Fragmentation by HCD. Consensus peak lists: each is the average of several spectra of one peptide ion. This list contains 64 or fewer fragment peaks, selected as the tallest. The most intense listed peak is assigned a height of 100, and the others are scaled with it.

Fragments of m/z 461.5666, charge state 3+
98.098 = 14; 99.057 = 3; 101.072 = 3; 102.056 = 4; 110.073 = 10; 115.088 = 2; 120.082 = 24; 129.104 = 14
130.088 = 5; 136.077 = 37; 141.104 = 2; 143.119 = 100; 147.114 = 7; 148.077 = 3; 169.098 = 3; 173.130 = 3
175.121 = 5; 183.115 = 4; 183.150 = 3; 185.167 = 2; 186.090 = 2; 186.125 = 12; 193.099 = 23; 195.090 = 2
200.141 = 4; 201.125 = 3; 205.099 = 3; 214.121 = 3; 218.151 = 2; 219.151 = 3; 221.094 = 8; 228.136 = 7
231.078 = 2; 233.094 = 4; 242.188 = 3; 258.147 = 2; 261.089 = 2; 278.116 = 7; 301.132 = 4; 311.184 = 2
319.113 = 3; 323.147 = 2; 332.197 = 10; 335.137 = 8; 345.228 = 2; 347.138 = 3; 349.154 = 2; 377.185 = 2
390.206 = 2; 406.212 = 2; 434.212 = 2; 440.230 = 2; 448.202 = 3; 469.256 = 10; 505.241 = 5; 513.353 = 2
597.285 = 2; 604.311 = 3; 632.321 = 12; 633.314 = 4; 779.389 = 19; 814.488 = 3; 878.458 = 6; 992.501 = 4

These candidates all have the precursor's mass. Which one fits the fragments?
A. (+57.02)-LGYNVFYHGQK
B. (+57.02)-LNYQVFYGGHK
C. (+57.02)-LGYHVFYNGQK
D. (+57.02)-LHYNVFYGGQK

Answer: A ((+57.02)-LGYNVFYHGQK). Count of matched b and y ions: 10 for A, 2 for B, 4 for C and 2 for D.

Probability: 0.99
Assigned peaks: 101.072 immonium Q | 110.073 immonium H | 120.082 immonium F | 129.104 y1-H2O | 130.088 y1-NH3 | 136.077 immonium Y | 143.119 a1 | 147.114 y1 | 186.090 GQ internal | 186.125 NV-CO internal | 193.099 GY-CO internal | 195.090 HG internal | 200.141 a2 | 214.121 NV internal | 221.094 GY internal | 228.136 b2 | 258.147 y2-NH3 | 278.116 YN internal | 301.132 YH internal | 323.147 HGQ internal | 332.197 y3 | 335.137 GYN internal | 377.185 YNV internal | 434.212 GYNV internal | 448.202 FYH internal | 469.256 y4 | 505.241 b4 | 604.311 b5 | 632.321 y5 | 633.314 y5 13C | 779.389 y6 | 878.458 y7 | 992.501 y8